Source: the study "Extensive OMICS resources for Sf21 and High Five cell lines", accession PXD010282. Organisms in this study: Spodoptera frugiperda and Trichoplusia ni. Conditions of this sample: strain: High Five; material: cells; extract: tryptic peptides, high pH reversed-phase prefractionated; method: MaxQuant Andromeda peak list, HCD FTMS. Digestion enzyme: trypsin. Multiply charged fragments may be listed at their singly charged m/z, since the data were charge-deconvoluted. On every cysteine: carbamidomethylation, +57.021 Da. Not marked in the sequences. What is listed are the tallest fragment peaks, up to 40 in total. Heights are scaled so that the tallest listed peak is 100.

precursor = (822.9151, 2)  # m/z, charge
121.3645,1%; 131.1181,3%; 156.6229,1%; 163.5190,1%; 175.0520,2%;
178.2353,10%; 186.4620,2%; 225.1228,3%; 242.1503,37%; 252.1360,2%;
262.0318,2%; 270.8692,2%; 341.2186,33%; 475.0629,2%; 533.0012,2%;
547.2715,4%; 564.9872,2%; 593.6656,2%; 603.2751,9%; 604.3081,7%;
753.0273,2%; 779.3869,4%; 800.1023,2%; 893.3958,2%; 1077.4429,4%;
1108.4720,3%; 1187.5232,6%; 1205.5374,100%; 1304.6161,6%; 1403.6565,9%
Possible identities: {"LQVVPSGASSDGERDK": "90%"}
Modified residues: none; Formula: C67H113N21O27; Intensity explained: 82%; Bond coverage: 6 of 15; Stretches of unproven order: L1-Q2, S6-A8, S9-D11, G12-K16
Fragment ions:
121.3645,1% "?"; 131.1181,3% "?"; 156.6229,1% "?"; 163.5190,1% "?"; 175.0520,2% "?";
178.2353,10% "?"; 186.4620,2% "?"; 225.1228,3% "b2-NH3"; 242.1503,37% "b2"; 252.1360,2% "?";
262.0318,2% "?"; 270.8692,2% "?"; 341.2186,33% "b3"; 475.0629,2% "?"; 533.0012,2% "?";
547.2715,4% "?"; 564.9872,2% "?"; 593.6656,2% "?"; 603.2751,9% "y12 2+"; 604.3081,7% "y5";
753.0273,2% "?"; 779.3869,4% "?"; 800.1023,2% "?"; 893.3958,2% "y8"; 1077.4429,4% "?";
1108.4720,3% "y11"; 1187.5232,6% "y12-H2O"; 1205.5374,100% "y12"; 1304.6161,6% "y13"; 1403.6565,9% "y14"